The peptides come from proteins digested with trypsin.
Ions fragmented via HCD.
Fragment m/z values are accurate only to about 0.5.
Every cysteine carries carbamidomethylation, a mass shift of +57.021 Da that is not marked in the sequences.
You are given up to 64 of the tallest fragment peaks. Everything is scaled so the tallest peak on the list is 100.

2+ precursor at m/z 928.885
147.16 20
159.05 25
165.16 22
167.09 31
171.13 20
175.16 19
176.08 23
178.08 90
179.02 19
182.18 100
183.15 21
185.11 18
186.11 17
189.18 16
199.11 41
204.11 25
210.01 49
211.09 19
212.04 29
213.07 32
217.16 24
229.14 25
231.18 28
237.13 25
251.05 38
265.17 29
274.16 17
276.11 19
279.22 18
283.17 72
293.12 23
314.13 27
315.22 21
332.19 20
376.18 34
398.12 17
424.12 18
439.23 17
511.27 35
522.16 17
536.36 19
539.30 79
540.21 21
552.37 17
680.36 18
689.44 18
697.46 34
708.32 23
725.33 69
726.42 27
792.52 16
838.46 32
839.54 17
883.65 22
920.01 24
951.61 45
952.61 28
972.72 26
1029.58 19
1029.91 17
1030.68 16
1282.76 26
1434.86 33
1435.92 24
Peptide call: GNDDHWIIDTDYETY
Conf.: secure
Elemental formula: C82H109N19O31; Theoretical neutral mass: 1855.7537 Da; Measured neutral mass: 1855.755 Da; Specificity: one end was not made by the enzyme
Identified fragments:
159.05 → immonium W
165.16 → y1-NH3
182.18 → y1
265.17 → y2-H2O
283.17 → y2
511.27 → a5
522.16 → b5-NH3
539.30 → b5
540.21 → b5 M+1
708.32 → b6-NH3
725.33 → b6
726.42 → b6 M+1
838.46 → b7
839.54 → b7 M+1
920.01 → p-H2O++
951.61 → b8
952.61 → b8 M+1
1282.76 → b11